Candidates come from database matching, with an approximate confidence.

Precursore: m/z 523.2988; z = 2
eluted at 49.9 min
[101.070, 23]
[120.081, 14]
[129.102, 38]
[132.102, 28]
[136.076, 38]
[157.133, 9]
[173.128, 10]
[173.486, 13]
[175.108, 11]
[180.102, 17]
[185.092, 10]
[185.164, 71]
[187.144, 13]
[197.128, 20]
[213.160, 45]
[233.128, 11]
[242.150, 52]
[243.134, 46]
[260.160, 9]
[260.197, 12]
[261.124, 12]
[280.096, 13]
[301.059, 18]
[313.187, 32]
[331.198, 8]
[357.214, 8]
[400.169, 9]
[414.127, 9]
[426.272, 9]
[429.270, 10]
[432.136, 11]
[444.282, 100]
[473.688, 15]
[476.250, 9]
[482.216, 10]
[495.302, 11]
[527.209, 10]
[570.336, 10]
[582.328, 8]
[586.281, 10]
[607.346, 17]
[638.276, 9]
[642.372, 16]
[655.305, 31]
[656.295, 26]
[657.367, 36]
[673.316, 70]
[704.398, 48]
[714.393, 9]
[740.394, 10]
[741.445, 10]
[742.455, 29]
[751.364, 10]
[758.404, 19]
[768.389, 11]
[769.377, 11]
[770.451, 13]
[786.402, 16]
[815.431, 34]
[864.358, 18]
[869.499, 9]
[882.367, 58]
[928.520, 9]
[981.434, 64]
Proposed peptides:
* VLEPYPSKL - confident, 99%
Molecular formula: C50H80N10O14
Protein's organism: Homo sapiens
Precursor neutral mass: 1044.583 Da
Annotated peaks:
444.282 → y4
185.164 → a2
704.398 → y6
213.160 → b2
136.076 → imm(Y)
815.431 → y7-18
313.187 → internal PSK
132.102 → y1
758.404 → a7
607.346 → y5
786.402 → b7
260.197 → y2
768.389 → b7-18
476.250 → internal YPSK
426.272 → y4-18
928.520 → y8-18

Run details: Taxon: Homo sapiens. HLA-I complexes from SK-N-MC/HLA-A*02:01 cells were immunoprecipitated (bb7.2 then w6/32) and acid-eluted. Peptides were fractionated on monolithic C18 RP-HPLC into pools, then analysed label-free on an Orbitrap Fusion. The sample: run type: fraction series; strain: SK-N-MC expressing HLA-A*02:01; material: cells; health: Ewing sarcoma; treatment: untreated; extract: HLA class I peptides (bb7.2 immunoprecipitation); fraction: 8. Enzyme: none (no digestion step). The instrument used was Orbitrap Fusion.